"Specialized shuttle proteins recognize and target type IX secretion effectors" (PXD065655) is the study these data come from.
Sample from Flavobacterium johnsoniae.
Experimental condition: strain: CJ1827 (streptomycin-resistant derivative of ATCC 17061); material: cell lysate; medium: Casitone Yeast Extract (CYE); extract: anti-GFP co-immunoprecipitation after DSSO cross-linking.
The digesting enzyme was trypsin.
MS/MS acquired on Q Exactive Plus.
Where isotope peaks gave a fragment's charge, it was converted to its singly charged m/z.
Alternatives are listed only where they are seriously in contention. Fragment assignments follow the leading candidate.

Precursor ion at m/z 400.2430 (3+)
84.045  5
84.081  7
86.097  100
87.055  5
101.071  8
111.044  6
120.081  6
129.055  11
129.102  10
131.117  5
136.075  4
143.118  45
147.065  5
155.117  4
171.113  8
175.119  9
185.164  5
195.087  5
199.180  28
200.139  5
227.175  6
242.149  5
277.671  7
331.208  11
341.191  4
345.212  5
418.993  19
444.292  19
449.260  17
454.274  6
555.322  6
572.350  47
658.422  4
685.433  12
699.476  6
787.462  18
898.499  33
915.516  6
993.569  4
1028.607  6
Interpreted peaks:
86.097  Imm-L/I
143.118  a2
898.499  y7-17
199.180  internal-LI-28
787.462  y6
449.260  y7-18^2
175.119  y1
101.071  Imm-Q
171.113  b2
84.081  Imm-K-17
227.175  internal-LI
1028.607  y8
915.516  y7
242.149  internal-IQ
84.045  Imm-E-18
200.139  y3-17^2
658.422  y5
Putative peptide: GLIQEELIKR (confident, 99%)
PTMs: none
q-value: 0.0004
Residues the ladder does not order: G1-L2, E6-K9